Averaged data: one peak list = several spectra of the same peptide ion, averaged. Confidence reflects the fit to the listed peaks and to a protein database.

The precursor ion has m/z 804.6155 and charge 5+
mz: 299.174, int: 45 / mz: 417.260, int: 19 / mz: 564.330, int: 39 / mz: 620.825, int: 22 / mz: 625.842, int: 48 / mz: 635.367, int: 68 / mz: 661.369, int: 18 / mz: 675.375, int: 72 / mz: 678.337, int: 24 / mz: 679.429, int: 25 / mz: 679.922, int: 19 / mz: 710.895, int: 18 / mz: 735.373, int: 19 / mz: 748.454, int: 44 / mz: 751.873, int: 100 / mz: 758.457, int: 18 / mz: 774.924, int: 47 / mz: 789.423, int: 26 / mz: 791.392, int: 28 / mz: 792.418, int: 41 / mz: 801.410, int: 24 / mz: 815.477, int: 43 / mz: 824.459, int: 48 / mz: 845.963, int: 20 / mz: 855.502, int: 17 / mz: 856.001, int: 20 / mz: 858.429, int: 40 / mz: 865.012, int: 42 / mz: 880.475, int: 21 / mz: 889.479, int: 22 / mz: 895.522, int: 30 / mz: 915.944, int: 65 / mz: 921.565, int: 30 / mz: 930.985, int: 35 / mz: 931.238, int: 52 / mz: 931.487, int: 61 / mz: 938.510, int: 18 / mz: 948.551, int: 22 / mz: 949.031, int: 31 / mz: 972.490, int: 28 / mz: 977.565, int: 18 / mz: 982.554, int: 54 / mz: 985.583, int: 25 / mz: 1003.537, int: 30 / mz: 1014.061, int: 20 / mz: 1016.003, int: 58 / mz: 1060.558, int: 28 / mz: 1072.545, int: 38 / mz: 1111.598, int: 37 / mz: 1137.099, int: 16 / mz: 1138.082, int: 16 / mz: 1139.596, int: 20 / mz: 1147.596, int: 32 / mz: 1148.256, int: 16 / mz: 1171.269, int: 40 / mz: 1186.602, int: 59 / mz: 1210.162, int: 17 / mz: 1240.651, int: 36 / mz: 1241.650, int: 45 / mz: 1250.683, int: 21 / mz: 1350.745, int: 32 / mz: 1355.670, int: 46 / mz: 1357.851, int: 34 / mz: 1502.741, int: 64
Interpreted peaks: y3 417.260; y4 564.330; y5 635.367; y6 748.454; y7 895.522; y8 982.554; y9 1111.598; y10 1240.651; y10(2+) 620.825; y11 1355.670; y11(2+) 678.337; y12 1502.741; y12(2+) 751.873; y13(2+) 801.410; y14(2+) 858.429; y15(2+) 915.944; y16(2+) 972.490; y17(2+) 1016.003; y18(2+) 1072.545; y20(2+) 1186.602; y20(3+) 791.392; b4 299.174; b15(2+) 774.924; b16(2+) 824.459; b18(2+) 938.510; y10 13C 1241.650
Candidate: VGAAPLAAFSQIRHEVPMLSLDNVFDEESFLAFNKR
Confidence: almost certain, 99%
Other candidates: none
Mods: none; Calculated mass: 4018.0411 Da; Explained intensity: 51%; Protein: DNA ligase (ligA, P15042); Residues: 62-97; Order not fixed by the main ion series: V1-A4, P5-E15, P17-M18, N34-R36

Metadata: The sample derives from Escherichia coli. Tandem mass spectra were obtained by HCD.